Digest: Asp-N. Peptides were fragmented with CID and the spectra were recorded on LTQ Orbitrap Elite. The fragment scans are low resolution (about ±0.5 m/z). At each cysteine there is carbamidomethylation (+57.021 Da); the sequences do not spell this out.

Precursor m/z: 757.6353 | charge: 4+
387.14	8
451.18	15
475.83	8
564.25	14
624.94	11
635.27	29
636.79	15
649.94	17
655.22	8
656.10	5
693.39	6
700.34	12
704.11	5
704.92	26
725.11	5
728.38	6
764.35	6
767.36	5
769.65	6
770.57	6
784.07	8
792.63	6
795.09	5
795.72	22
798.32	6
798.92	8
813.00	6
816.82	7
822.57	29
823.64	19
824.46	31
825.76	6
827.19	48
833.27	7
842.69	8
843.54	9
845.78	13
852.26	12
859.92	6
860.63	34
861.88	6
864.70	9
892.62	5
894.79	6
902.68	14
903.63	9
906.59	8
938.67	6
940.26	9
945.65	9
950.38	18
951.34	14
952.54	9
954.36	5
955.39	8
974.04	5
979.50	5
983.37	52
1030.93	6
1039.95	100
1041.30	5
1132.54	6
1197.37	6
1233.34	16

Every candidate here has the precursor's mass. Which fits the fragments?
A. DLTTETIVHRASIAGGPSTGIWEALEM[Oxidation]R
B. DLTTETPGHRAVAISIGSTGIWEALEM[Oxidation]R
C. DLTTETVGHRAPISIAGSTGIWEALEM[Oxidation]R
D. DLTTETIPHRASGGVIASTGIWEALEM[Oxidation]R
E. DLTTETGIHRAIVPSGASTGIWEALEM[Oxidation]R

DLTTETGIHRAIVPSGASTGIWEALEM[Oxidation]R, choice E. The matched b and y ions number 25 for A, 24 for B, 23 for C, 24 for D and 27 for E.

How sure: very strong, 99%
Ion assignments: 451.18 is y(3); 564.25 is y(4); 635.27 is y(5); 764.35 is y(6); 950.38 is y(7); 824.46 is b(16)++; 636.79 is b(19)+++; 983.37 is b(20)++; 1039.95 is b(21)++; 1132.54 is b(22)++; 1197.37 is b(23)++; 700.34 is b(7)-H2O; 945.65 is b(19)-H2O++; 475.83 is y(7)++ or b(9)-H2O++; 655.22 is b(12)++ or y(11)++; 860.63 is y(16)++ or b(17)++; 951.34 is y(7) 13C